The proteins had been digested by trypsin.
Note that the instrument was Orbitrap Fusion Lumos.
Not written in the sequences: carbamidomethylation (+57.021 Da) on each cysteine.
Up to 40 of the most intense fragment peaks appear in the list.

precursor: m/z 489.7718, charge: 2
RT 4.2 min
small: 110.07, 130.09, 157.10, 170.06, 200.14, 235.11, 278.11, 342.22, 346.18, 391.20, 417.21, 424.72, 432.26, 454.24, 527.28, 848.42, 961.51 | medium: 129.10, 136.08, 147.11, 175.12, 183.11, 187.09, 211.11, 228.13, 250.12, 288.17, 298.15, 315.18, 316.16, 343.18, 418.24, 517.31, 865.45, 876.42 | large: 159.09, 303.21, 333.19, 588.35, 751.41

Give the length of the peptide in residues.
It contains 8 residues.

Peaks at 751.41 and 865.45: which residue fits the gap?
The residue mass of asparagine (N) is 114.04, which matches the gap of 114.04.

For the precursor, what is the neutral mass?
977.529 Da [(m/z − 1.00728) × 2].

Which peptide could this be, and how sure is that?
LNYAVDKR (0.99)

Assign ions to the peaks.
136.08 imm Y, 175.12 y1, 200.14 a2, 211.11 b2-NH3, 228.13 b2, 303.21 y2, 391.20 b3, 418.24 y3, 424.72 y7-NH3²⁺, 517.31 y4, 588.35 y5, 751.41 y6, 848.42 y7-NH3, 865.45 y7